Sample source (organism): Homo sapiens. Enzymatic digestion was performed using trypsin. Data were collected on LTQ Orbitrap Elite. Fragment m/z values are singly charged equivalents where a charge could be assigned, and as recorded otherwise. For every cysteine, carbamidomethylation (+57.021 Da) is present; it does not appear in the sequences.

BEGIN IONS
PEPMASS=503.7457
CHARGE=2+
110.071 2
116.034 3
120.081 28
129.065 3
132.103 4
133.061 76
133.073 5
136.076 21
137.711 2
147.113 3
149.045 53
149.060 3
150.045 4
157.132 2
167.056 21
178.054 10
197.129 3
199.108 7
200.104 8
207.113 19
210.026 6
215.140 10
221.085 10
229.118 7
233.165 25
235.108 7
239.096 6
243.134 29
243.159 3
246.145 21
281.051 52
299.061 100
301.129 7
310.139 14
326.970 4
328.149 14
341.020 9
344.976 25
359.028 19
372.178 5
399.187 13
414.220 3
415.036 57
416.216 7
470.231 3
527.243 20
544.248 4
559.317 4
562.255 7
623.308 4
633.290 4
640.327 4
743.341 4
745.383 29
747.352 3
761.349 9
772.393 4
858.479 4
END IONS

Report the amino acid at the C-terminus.
Asparagine, N.

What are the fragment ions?
* 116.034 = y1-NH3+
* 133.061 = y1+
* 136.076 = imm Y
* 207.113 = a2+
* 229.118 = y2-NH3+
* 235.108 = b2+
* 246.145 = y2+
* 310.139 = int PTE-H2O
* 328.149 = int PTE
* 399.187 = int APTE
* 544.248 = b5-H2O+
* 562.255 = b5+
* 633.290 = b6+
* 743.341 = b7-H2O+
* 761.349 = b7+
* 772.393 = y7+

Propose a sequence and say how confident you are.
YAPTEAQLN (high)

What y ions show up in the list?
y1, y2 and y7.

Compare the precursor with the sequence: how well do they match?
Error +0.1 ppm vs. calculated m/z 503.7456.